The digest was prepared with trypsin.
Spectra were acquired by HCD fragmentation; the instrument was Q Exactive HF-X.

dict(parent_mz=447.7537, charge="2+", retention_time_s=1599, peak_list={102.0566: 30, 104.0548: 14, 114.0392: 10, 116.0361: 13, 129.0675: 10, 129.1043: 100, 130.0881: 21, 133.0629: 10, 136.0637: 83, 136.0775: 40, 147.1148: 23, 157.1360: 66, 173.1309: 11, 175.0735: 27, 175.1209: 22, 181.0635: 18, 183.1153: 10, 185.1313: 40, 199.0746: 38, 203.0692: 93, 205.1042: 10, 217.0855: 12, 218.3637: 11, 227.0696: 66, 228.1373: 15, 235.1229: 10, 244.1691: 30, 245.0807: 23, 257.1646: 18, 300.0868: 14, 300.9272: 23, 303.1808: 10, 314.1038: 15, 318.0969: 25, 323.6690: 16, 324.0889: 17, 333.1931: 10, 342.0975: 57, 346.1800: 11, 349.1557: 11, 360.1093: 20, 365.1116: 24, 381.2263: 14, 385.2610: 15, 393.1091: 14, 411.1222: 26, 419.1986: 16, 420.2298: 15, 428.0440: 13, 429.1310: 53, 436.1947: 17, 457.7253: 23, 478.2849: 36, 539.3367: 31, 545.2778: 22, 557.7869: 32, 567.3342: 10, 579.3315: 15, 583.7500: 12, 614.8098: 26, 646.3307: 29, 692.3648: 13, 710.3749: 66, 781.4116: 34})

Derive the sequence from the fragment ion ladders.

The 2+ precursor at m/z 447.7537 corresponds to a neutral mass of 893.493 Da.

Reading from the C-terminal end, the y series starts at water plus a proton (19.018):
y1 147.1148: +128.0970 = K
y2 244.1691: +97.0543 = P
y3 381.2263: +137.0572 = H
y4 478.2849: +97.0586 = P
y5 579.3315: +101.0466 = T
y6 710.3749: +131.0434 = M
y7 781.4116: +71.0367 = A
The last y ion falls 113.09 short of MH+, which corresponds to L/I

LAMTPHPK matches; calculated mass 893.479 Da. The steps do not tell L from I, so the letters chosen there are not shown by the ladders.

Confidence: 0.99
Peak assignments: 104.05 immonium M; 129.10 y(1)-H2O; 130.09 y(1)-NH3; 147.11 y(1); 157.14 a(2); 185.13 b(2); 244.17 y(2); 381.23 y(3); 478.28 y(4); 579.33 y(5); 692.36 y(6)-H2O; 710.37 y(6); 781.41 y(7)